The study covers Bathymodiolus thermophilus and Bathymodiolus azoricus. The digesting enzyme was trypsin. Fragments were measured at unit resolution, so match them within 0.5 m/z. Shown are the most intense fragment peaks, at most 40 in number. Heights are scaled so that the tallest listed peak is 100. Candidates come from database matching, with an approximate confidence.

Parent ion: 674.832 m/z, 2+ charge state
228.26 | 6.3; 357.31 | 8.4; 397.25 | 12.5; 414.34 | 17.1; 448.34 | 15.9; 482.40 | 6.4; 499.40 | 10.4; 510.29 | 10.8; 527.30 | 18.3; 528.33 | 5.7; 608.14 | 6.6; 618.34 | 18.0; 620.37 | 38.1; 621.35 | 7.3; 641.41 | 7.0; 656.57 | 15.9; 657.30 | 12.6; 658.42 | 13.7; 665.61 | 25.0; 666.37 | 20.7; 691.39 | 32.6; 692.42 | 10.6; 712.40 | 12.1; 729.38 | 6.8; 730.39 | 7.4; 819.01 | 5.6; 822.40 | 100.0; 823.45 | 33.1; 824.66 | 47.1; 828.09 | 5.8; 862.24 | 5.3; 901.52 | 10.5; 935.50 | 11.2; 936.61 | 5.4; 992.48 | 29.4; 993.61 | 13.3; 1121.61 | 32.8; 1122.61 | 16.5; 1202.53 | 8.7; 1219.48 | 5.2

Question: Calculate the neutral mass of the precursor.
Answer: The value is 1347.649 Da, the product of (m/z − 1.00728) and 2.

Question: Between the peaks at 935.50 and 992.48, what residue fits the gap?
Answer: Between the peaks lies a gap of 56.98, matching glycine (G), for which the residue mass is 57.02.

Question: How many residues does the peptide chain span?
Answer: 13 residues long.

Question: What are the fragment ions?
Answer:
y8+: 822.40
y6+: 620.37
y8+ isotope: 823.45
y11+: 1121.61
y7+: 691.39
y10+: 992.48
b5+: 527.30
y12++: 618.34
b4+: 414.34
y11+ isotope: 1122.61
y4+: 448.34
b6+: 658.42
y10+ isotope: 993.61
b4-NH3+: 397.25
b7-NH3+: 712.40
y9+: 935.50
b5-NH3+: 510.29
y7+ isotope: 692.42
b9+: 901.52
a5+: 499.40
b12+: 1202.53
b3+: 357.31
y6+ isotope: 621.35
b6-NH3+: 641.41
b7+: 729.38
b2+: 228.26
b5+ isotope: 528.33
y9+ isotope: 936.61

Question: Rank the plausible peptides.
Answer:
  INEGIMAGDGPFK | 99%

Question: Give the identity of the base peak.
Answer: That peak, m/z 822.40, is y8+: the last 8 residues (MAGDGPFK), charge 1+.